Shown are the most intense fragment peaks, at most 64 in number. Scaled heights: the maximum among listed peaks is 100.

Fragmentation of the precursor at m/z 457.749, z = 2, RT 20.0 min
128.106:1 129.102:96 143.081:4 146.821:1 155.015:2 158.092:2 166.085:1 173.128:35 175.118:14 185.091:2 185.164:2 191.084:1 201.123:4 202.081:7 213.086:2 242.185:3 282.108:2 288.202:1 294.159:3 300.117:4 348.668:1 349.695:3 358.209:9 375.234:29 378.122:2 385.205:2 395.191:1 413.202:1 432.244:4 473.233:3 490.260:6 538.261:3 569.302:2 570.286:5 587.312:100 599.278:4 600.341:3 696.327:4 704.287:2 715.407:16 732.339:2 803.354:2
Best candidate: SNLPAPSTK (confidence 0.90)
Matched intensity: 28%; Taxon: Mus musculus; Neutral mass: 913.483 Da
Interpreted peaks:
432.244 → y4
600.341 → y6
202.081 → b2
129.102 → y1-H2O
395.191 → b4-NH3

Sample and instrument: Species of origin: Mus musculus. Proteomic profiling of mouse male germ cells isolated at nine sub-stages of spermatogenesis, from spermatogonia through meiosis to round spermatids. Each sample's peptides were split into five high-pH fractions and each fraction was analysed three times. Digestion: trypsin. Instrument: Q Exactive HF (fragmentation by HCD).